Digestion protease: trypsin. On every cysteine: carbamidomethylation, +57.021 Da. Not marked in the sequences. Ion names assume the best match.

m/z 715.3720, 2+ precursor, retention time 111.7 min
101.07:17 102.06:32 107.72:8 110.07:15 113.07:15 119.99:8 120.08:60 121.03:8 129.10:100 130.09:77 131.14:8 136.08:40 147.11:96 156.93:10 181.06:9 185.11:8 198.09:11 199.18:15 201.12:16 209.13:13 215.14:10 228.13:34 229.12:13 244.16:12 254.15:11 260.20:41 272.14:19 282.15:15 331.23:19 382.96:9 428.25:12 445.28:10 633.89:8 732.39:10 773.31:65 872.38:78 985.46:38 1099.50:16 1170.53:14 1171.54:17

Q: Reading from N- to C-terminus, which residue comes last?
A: K (lysine).

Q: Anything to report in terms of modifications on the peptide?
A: No, none.

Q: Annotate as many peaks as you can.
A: 147.11 (y1), 260.20 (y2), 331.23 (y3), 445.28 (y4), 215.14 (b2), 872.38 (b7), 985.46 (b8), 1099.50 (b9), 1170.53 (b10), 129.10 (y1-18), 130.09 (y1-17), 428.25 (y4-17), 228.13 (int(LN)), 102.06 (Imm-E), 120.08 (Imm-F), 136.08 (Imm-Y), 1171.54 (b10 isotope)

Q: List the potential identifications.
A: TIFSYMELNALK
Confidence in the match: 0.95